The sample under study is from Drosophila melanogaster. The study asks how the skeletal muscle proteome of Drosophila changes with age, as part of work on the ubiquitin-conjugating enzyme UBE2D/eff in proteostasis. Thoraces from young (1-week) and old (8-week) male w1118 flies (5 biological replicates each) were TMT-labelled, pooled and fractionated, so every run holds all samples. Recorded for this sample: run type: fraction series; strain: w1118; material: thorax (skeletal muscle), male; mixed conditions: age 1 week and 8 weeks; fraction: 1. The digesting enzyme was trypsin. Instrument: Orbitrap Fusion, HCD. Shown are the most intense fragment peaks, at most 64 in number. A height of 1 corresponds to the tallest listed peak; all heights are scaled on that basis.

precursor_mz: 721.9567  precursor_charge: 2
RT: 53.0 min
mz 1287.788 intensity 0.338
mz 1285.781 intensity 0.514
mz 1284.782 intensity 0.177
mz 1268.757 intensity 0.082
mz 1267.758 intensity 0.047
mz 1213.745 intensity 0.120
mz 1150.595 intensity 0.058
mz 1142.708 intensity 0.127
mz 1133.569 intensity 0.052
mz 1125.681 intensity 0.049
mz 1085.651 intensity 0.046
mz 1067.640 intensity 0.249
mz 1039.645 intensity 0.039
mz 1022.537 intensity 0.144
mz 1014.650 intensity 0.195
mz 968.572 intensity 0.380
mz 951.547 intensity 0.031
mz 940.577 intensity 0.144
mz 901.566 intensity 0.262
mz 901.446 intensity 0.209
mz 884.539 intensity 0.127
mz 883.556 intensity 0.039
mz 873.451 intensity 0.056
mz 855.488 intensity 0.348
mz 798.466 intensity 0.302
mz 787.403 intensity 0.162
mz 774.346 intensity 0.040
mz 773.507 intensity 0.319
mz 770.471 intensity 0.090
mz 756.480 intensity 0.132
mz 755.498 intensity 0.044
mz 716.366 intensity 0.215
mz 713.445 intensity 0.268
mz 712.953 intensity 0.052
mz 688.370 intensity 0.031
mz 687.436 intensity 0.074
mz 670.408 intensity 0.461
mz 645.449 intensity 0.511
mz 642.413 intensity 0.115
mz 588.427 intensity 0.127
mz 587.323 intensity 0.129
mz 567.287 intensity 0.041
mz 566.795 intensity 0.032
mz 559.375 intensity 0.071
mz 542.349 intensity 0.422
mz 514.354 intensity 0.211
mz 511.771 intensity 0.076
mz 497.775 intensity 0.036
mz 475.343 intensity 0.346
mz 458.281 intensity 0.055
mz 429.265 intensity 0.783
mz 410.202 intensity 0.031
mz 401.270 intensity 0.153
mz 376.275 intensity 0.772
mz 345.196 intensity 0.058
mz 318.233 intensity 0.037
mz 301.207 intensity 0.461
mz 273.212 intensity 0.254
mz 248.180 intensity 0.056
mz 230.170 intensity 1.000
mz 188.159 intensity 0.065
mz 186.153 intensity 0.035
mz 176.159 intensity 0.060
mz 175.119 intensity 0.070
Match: [TMT6plex]-AQLQQGLVK[TMT6plex]
Certainty: firm, 99%
Mods: a TMT 6/10/11-plex tag on the N-terminus and a TMT 6/10/11-plex tag on K9
Elemental formula: C59[13C]8H117N15[15N]2O17
Calculated mass: 1441.9022 Da
Precursor mass error: -2.4 ppm
Matched intensity: 73%
Bond coverage: 8 of 8
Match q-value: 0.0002
Protein match: Clathrin heavy chain (Chc, P29742)
Residues: 1115-1123
Organism: Drosophila melanogaster
Observed mass: 1441.899 Da
Stretches of unproven order: none
Ion assignments:
ion	m/z
whole tag	230.170
b2	429.265
y1	376.275
y4	645.449
b4	670.408
b1	301.207
b3	542.349
b7	968.572
b6	855.488
y2	475.343
y5	773.507
b5	798.466
precursor-NH3++	713.445
y6	901.566
a1	273.212
b8	1067.640
a3	514.354
y7	1014.650
a2	401.270
a7	940.577
y5-NH3	756.480
y6-NH3	884.539
y8	1142.708
y3	588.427
a4	642.413
a5	770.471
precursor-H2O++	712.953
y8-NH3	1125.681
a8	1039.645
b7-NH3	951.547